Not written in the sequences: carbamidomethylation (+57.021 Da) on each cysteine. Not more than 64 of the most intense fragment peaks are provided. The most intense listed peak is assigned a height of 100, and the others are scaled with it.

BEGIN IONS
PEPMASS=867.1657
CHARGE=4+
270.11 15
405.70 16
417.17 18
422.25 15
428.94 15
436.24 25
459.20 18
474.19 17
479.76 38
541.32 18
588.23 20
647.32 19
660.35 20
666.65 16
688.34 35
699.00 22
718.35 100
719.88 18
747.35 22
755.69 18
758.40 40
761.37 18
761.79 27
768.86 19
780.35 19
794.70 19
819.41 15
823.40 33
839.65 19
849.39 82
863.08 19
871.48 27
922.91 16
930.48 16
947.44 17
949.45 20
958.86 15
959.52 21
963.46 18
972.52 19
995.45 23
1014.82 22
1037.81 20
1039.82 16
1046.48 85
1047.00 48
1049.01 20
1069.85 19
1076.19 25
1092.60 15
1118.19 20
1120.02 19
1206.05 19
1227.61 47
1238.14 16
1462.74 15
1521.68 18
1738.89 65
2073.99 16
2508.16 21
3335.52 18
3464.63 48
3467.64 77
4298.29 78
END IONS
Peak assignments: [(647.32, "y5"), (718.35, "y6"), (849.39, "y7"), (1046.48, "y17^2"), (1120.02, "y18^2"), (1206.05, "y20^2"), (2508.16, "y21"), (1037.81, "y26^3"), (1118.19, "y28^3"), (758.40, "b6"), (871.48, "b7"), (436.24, "b7^2"), (479.76, "b8^2"), (1227.61, "b11"), (3335.52, "y28-NH3"), (417.17, "internal PGDF")]
First choice: IQLEHHISPGDFPDCQKMQELLMAHDFTK - 0.90
Calculated monoisotopic mass: 3464.6316 Da
Matched intensity: 35%
Backbone bonds with an ion: 11 of 28
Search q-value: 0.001
Observed mass: 3464.634 Da
Stretches of unproven order: Q2-L3, E4-H6, G10-D11, P13-L22, H25-K29

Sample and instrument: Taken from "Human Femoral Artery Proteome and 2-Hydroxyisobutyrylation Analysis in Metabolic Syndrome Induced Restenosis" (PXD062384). The sample originates from Homo sapiens. The proteins underwent trypsin digestion. Spectrometer: timsTOF Pro. The peak lists were processed by MaxQuant, which moves fragments of known charge to their 1+ m/z.